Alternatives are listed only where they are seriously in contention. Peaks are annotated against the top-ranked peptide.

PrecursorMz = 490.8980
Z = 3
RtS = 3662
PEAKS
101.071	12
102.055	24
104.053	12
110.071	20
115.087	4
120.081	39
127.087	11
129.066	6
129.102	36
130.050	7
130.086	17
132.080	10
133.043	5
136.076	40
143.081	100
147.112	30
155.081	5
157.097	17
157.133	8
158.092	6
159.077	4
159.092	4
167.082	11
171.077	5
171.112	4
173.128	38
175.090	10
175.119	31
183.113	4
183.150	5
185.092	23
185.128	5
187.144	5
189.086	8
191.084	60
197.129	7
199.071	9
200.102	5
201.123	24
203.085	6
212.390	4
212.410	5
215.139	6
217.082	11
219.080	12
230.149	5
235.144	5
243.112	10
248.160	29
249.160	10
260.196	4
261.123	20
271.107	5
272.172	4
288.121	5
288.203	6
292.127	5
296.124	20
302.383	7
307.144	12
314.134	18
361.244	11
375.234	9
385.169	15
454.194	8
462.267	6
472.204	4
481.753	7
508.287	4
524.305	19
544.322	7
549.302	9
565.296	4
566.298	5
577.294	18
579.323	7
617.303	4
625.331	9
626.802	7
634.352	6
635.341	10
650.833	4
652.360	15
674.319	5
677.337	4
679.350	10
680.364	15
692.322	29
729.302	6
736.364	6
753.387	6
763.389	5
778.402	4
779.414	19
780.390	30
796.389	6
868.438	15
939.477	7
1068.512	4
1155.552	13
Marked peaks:
- 147.112: y1 +K
- 248.160: y2 +T
- 361.244: y3 +L
- 524.305: y4 +Y
- 652.360: y5 +Q
- 868.438: y7 +SE
- 939.477: y8 +A
- 1068.512: y9 +E
- 1155.552: y10 +S
- 626.802: y11 2+ +P
- 692.322: y12 2+ +M
- 219.080: b2 +SM
- 129.102: y1-H2O
- 130.086: y1-NH3
- 230.149: y2-H2O
- 634.352: y5-H2O
- 635.341: y5-NH3
- 763.389: y6-H2O
- 191.084: a2
- 288.121: internal SEA
- 296.124: internal PSE-H2O
- 314.134: internal PSE
- 385.169: internal PSEA
- 472.204: internal PSEAS
- 101.071: imm(Q)
- 102.055: imm(E)
- 104.053: imm(M)
- 136.076: imm(Y)
- 249.160: y2 isotope
Matches:
- SMPSEASEQYLTK: 99%
Formula: C62H99N15O24S | Calculated mass: 1469.6708 Da | Cleavages seen: 11 of 12 | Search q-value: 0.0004 | Order not shown by the fragments: S7-E8

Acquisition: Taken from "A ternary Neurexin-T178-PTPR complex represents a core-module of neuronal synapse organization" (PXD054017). Species in the dataset: Mus musculus and Rattus norvegicus. Brain or neuron membrane fractions solubilized in CL-91, affinity-purified, run briefly on SDS-PAGE, lanes cut in two sections, in-gel trypsin digest; nanoLC C18, acetic acid/acetonitrile gradient, Orbitrap Elite (CID top10) or Q Exactive HF-X (HCD top25), positive mode. Conditions of this sample: material: brain membrane fraction; treatment: none (input membranes); method: Q Exactive HF-X, HCD top25. Enzyme used for proteolysis: trypsin. The experiment used HCD for fragmentation.